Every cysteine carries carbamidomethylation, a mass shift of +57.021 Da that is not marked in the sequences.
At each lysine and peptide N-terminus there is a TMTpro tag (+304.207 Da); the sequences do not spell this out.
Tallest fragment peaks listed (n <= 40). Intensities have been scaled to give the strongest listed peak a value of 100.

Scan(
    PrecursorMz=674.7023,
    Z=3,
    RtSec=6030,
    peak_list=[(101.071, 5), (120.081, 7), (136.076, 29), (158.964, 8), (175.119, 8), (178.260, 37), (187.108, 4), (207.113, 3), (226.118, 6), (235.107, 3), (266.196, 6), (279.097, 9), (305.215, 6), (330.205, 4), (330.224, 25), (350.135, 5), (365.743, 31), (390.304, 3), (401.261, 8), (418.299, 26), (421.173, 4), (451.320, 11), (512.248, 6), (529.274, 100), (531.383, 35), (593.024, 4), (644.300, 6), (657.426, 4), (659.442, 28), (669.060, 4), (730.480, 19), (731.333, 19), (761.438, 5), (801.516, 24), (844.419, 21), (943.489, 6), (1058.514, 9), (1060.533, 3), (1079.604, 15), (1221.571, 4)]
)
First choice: LIQAAYDVLSDPQER 99%
Mods: only the fixed ones | Chemical formula: C83[13C]7H145N21[15N]2O29 | Precursor error: +4.8 ppm | Bond coverage: 12 of 14 | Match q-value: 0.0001 | From protein: DnaJ homolog subfamily C member 21 (Dnajc21, E9Q8D0) | Protein positions: 48-62 | Measured neutral mass: 2021.085 Da
Fragment matches:
101.071,imm Q
136.076,imm Y
175.119,y1
207.113,int(AY-CO)
226.118,int(PQ)
235.107,int(AY)
279.097,int(YD)
305.215,whole tag
350.135,int(AYD)
390.304,a1
418.299,b1
421.173,int(AAYD)
512.248,y4-NH3
529.274,y4
531.383,b2
644.300,y5
659.442,b3
730.480,b4
731.333,y6
801.516,b5
844.419,y7
943.489,y8
1058.514,y9
1079.604,b7
1221.571,y10

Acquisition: Sample species: Mus musculus. Sample details: material: heart. Enzymatic digestion was performed using trypsin. MS2 spectra: HCD, acquired on Orbitrap Fusion Lumos.